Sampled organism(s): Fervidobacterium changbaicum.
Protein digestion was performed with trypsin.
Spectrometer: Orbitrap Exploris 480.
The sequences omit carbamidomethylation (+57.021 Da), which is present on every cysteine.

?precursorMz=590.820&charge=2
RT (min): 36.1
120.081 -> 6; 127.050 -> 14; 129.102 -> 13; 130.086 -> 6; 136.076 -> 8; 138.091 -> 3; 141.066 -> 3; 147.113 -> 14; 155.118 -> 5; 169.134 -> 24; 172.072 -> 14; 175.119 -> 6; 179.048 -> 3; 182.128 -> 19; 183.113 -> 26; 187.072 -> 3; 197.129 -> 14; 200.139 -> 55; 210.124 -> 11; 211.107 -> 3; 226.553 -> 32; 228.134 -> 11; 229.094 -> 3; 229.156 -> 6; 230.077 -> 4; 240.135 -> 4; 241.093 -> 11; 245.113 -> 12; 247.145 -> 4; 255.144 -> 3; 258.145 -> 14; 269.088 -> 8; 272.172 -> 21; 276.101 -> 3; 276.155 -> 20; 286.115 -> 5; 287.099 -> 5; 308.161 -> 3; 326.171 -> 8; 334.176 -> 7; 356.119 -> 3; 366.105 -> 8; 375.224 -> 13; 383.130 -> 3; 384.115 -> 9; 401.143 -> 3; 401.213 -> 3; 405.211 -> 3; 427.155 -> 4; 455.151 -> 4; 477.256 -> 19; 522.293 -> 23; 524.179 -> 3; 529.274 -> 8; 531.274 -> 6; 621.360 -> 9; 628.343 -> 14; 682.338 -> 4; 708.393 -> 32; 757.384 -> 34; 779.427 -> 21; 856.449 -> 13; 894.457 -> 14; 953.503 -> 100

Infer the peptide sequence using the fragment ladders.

For the precursor at m/z 590.820 in charge state 2+, the neutral mass is 1179.625 Da.

y fragments, read from the C-terminus, starting with one water and one proton (19.018):
y1 175.119: +156.101 = R
y2 272.172: +97.053 = P
y3 401.213: +129.041 = E
y4 529.274: +128.061 = Q
y5 628.343: +99.069 = V
y6 757.384: +129.041 = E
y7 856.449: +99.065 = V
y8 953.503: +97.054 = P
Mass difference, last y ion to MH+: 227.13 = a gap consistent with A + R, or L/I + N, or Q + V

Result: [227.13]PVEVQEPR, incomplete where a mass is shown.

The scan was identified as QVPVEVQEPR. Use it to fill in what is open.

QV weighs 227.127, for the gap of 227.13.
Peptide mass: 1179.625 Da (calculated).

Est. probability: 99%
Annotated peaks: y1 175.119, y2 272.172, y3 401.213, y4 529.274, y5 628.343, y6 757.384, y7 856.449, y8 953.503, y8++ 477.256, b2 228.134, y2-NH3 255.144, b2-H2O 210.124, b2-NH3 211.107, b3-NH3 308.161, a2 200.139, internal PVE 326.171, internal PVEVQE 682.338